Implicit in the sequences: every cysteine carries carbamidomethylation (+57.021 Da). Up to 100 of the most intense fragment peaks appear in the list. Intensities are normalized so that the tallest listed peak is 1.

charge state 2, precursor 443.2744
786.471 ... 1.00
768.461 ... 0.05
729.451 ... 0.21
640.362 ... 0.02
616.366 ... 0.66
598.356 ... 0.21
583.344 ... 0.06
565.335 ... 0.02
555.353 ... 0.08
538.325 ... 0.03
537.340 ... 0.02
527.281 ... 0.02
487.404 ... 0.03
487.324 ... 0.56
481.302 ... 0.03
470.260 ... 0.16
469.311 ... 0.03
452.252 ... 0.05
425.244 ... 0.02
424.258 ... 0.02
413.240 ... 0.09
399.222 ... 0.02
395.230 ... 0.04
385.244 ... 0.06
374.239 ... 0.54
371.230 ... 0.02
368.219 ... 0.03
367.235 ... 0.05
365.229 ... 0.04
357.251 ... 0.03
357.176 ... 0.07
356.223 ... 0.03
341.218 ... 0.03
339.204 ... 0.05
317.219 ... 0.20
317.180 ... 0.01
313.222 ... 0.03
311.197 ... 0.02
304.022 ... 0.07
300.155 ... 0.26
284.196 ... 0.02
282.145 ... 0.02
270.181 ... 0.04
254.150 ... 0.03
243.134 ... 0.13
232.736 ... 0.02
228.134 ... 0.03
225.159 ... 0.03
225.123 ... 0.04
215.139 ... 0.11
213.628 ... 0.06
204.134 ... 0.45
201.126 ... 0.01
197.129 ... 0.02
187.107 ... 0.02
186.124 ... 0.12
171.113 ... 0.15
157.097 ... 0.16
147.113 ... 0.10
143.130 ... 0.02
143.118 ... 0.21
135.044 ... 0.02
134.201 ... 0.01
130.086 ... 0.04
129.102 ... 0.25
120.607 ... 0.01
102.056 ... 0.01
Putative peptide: VGIELGLGK (very high, 99%)
PTMs: none
Formula: C40H72N10O12
Precursor error: +1.3 ppm
Backbone bonds with an ion: 8 of 8
Precursor neutral mass: 884.534 Da
Order not fixed by the main ion series: none
Marked peaks:
ion	m/z
immonium E	102.056
a2	129.102
y1-NH3	130.086
int(GI-CO)	143.118
y1	147.113
b2	157.097
int(GI)	171.113
y2-H2O	186.124
y2-NH3	187.107
y2	204.134
int(IE-CO)	215.139
int(IE-H2O)	225.123
int(GLG)	228.134
int(IE)	243.134
b3	270.181
int(GIE-H2O)	282.145
int(LGL)	284.196
int(GIE)	300.155
y3	317.219
int(LGLG)	341.218
y7-H2O^2+	356.223
y7^2+	365.229
a4	371.230
y4	374.239
b4	399.222
int(GIEL)	413.240
y5	487.324
y6-H2O	598.356
y6	616.366
y7	729.451
y8-H2O	768.461
y8	786.471

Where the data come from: The sample material stems from Helicobacter cinaedi CCUG 18818 = ATCC BAA-847. The sample: strain: ATCC BAA-847. Protein cleavage by trypsin. Instrument used: Q Exactive HF.